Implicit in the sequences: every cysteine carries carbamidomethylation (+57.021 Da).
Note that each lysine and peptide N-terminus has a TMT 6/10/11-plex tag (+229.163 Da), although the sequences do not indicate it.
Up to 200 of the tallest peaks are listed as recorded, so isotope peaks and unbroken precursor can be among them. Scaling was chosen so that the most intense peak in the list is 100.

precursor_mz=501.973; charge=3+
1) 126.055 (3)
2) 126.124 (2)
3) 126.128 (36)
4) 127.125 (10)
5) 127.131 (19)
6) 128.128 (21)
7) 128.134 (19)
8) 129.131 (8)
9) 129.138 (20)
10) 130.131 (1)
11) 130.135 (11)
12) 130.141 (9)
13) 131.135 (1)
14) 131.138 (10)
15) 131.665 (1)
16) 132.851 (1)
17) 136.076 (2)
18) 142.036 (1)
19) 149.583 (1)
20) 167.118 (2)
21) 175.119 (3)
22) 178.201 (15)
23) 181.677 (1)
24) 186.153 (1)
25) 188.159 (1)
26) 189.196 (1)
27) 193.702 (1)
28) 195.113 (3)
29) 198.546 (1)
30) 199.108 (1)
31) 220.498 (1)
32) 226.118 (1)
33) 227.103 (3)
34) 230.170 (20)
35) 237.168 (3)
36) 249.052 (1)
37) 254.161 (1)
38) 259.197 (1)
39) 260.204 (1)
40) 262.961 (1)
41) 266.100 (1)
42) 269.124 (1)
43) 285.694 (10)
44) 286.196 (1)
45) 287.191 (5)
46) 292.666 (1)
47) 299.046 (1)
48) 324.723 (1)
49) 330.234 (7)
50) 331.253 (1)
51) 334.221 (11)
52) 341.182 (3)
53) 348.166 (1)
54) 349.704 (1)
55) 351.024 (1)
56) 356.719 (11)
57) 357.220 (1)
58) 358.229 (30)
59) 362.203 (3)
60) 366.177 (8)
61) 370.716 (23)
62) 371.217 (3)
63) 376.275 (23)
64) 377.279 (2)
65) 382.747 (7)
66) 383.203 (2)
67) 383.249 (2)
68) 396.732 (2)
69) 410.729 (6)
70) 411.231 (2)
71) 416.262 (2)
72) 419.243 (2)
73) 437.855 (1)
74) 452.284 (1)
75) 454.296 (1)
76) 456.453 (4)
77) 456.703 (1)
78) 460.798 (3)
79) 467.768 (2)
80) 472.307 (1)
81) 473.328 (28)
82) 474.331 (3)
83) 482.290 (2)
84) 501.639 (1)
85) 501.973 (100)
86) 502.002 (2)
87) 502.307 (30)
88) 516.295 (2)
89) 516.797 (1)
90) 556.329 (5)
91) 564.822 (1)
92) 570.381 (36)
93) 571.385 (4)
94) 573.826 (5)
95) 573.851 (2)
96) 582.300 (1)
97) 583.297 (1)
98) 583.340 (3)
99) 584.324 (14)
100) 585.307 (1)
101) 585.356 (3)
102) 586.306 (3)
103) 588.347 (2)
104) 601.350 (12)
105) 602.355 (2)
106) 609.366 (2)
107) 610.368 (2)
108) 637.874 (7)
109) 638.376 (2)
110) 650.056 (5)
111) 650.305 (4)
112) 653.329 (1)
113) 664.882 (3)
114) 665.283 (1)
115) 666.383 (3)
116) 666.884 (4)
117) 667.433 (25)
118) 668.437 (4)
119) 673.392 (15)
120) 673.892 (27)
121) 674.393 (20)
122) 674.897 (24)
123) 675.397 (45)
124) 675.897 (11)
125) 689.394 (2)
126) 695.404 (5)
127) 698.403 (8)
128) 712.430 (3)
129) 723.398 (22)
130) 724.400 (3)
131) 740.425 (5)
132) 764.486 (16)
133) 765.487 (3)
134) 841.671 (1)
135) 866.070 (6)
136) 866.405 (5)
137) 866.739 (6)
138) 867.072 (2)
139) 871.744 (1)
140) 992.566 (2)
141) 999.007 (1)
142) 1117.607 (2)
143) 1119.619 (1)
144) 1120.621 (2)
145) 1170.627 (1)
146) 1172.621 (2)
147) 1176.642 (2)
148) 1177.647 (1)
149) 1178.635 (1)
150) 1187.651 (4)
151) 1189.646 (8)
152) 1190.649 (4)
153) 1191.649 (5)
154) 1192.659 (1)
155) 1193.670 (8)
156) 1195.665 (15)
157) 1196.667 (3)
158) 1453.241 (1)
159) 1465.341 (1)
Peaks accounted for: 501.973 is prec+++, 570.381 is y3, 126.128 is reporter ion, 358.229 is b2, 502.307 is prec+++ isotope, 473.328 is y2, 667.433 is y4, 370.716 is b5++, 376.275 is y1, 723.398 is b5-NH3, 128.128 is reporter ion, 230.170 is cleaved tag, 129.138 is reporter ion, 128.134 is reporter ion, 127.131 is reporter ion, 764.486 is y5, 584.324 is b4, 130.135 is reporter ion, 334.221 is y4++, 131.138 is reporter ion, 285.694 is y3++, 127.125 is reporter ion, 130.141 is reporter ion, 129.131 is reporter ion, 382.747 is y5++, 330.234 is a2, 410.729 is b6-NH3++, 287.191 is b1, 556.329 is a4, 740.425 is b5, 571.385 is y3 isotope, 668.437 is y4 isotope, 724.400 is b5-NH3 isotope, 765.487 is y5 isotope, 371.217 is b5++ isotope, 460.798 is y6++, 474.331 is y2 isotope, 195.113 is int PP, 712.430 is a5, 362.203 is b5-NH3++, 227.103 is int PE, 237.168 is y2++, 609.366 is y9++, 383.203 is int PER, 467.768 is b7++, 411.231 is b6-NH3++ isotope, 167.118 is int PP-CO, 419.243 is b6++, 573.851 is y8++, 383.249 is y5++ isotope, 377.279 is y1 isotope, 126.124 is reporter ion, 516.295 is b8++, 452.284 is y6-NH3++, 564.822 is b9++, 286.196 is y3++ isotope, 199.108 is int PE-CO, 259.197 is a1, 516.797 is b8++ isotope, 254.161 is int RP, 131.135 is reporter ion, 130.131 is reporter ion
Best match: GAPERPPPPK
Confidence: confident
Elemental formula: C63[13C]8H116N16[15N]2O17
Cleavages seen: 8 of 9
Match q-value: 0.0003
Organism: Mus musculus
Neutral mass: 1502.897 Da
Order taken from the database: P3-E4

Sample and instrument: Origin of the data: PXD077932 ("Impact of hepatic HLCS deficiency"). Sample from Mus musculus. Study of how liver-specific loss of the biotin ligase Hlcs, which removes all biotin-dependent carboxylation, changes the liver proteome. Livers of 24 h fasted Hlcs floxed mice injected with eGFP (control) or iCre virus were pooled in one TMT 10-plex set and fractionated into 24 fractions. Sample conditions: run type: fraction series; material: liver; genotype: Hlcs floxed; time: 24 h fasted; tmt mix: eGFP-injected control and iCre-injected Hlcs liver knockout; fraction: 15. The proteins were cleaved with trypsin. Instrument: Orbitrap Fusion Lumos (fragmentation by HCD).